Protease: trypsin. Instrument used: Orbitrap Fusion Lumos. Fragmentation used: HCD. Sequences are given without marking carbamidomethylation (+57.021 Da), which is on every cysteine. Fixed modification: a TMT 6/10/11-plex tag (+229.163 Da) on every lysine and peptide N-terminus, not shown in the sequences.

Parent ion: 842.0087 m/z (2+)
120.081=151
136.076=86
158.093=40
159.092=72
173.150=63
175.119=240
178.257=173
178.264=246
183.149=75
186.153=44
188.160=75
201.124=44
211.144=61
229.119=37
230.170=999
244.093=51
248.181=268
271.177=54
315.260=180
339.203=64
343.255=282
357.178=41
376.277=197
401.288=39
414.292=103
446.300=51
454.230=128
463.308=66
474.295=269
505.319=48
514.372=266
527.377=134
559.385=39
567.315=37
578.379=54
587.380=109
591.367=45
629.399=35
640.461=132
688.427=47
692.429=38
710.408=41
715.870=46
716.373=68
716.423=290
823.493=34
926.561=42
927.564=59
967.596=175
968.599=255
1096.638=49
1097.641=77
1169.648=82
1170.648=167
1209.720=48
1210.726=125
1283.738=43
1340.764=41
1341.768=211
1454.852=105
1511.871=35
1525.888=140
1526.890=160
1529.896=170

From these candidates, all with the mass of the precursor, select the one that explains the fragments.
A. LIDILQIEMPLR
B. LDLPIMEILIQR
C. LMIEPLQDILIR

C (LMIEPLQDILIR). Totals of matched b and y ions: 3 for A, 3 for B and 14 for C.

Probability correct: 99%
Identified fragments:
230.170 cleaved tag
716.423 b(4)
343.255 b(1)
474.295 b(2)
514.372 y(4)
175.119 y(1)
315.260 a(1)
967.596 y(8)
454.230 internal PLQD
587.380 b(3)
1169.648 b(8)
339.203 internal PLQ
271.177 y(2)-NH3
446.300 a(2)
1096.638 y(9)
1209.720 y(10)
688.427 a(4)
926.561 b(6)
1340.764 y(11)
357.178 internal LQD
158.093 y(1)-NH3
401.288 y(3)
559.385 a(3)
567.315 internal PLQDI
629.399 y(5)